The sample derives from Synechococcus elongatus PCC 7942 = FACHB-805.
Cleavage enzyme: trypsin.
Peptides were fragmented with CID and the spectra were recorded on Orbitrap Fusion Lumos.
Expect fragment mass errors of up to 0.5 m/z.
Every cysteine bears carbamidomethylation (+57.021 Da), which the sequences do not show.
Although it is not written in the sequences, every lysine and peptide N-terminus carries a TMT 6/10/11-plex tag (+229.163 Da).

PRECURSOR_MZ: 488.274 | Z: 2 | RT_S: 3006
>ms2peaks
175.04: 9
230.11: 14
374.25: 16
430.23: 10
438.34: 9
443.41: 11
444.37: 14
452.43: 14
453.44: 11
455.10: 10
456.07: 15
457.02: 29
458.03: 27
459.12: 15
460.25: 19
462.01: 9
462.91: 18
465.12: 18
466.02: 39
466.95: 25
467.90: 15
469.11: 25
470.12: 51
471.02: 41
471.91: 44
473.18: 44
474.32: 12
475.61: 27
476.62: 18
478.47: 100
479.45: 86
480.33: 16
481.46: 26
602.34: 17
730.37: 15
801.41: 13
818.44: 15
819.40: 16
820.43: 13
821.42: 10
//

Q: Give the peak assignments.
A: y1 175.04; b3 473.18; b5 730.37; b6 801.41; y3 or b2 374.25; y5 or b4 602.34; b3 isotope 474.32

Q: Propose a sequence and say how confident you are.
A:
  GSVEQAR | 98%

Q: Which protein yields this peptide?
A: Asparaginase (Synpcc7942_0166, Q31RX1), residues 89 to 95.